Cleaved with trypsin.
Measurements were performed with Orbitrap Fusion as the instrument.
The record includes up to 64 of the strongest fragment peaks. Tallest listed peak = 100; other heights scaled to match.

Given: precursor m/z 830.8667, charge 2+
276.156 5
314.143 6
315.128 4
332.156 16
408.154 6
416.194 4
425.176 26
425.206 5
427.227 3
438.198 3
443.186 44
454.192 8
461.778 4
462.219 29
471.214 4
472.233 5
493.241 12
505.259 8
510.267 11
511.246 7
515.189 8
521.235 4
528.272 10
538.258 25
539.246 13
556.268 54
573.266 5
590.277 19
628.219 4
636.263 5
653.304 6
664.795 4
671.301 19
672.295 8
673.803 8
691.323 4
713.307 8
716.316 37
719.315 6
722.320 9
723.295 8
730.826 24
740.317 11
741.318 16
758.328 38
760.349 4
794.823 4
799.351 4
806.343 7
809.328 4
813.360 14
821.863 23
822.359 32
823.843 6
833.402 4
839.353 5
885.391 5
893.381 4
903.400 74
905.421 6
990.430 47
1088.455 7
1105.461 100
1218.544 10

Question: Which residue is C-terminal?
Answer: K, lysine.

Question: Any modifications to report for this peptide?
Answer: No, none to report.

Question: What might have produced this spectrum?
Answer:
#1 EANQIDSPSEQGEEK (prob. 0.99)

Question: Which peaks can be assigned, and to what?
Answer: 276.156 y2 | 462.219 y4 | 590.277 y5 | 719.315 y6 | 806.343 y7 | 903.400 y8 | 990.430 y9 | 1105.461 y10 | 1218.544 y11 | 673.803 y12^2 | 730.826 y13^2 | 315.128 b3 | 443.186 b4 | 556.268 b5 | 671.301 b6 | 758.328 b7 | 885.391 y8-H2O | 664.795 y12-H2O^2 | 722.320 y13-NH3^2 | 425.176 b4-H2O | 538.258 b5-H2O | 539.246 b5-NH3 | 740.317 b7-H2O | 528.272 a5 | 821.863 precursor-H2O^2 | 822.359 precursor-NH3^2 | 314.143 internal-ANQ | 427.227 internal-ANQI | 471.214 internal-NQID

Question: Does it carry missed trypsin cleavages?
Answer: It has none.

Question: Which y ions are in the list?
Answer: y2, y4, y5, y6, y7, y8, y9, y10, y11, y12 and y13.